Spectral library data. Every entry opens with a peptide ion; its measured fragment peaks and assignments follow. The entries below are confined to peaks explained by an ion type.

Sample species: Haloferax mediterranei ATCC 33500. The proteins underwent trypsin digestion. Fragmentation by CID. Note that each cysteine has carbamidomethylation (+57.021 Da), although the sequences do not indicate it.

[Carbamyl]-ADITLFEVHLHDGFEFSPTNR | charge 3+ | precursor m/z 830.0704
70.06 5 imm. P
72.08 16 imm. V
86.10 100 imm. L/I
87.06 12 a1
110.07 13 imm. H
115.05 24 b1
215.14 8 IT internal
230.08 24 b2
315.16 29 a3
343.16 38 b3
426.20 30 b4-H2O
444.21 29 b4
487.26 8 y4
539.28 21 b5-H2O
574.30 8 y5
778.87 13 y13²⁺
824.38 14 precursor-NH3³⁺
828.40 8 y14²⁺
884.42 7 b15²⁺
892.92 13 y15²⁺
966.45 33 y16²⁺
966.96 52 y16²⁺ 13C
1023.01 25 y17²⁺
1054.49 8 y9
Estimated confidence: probable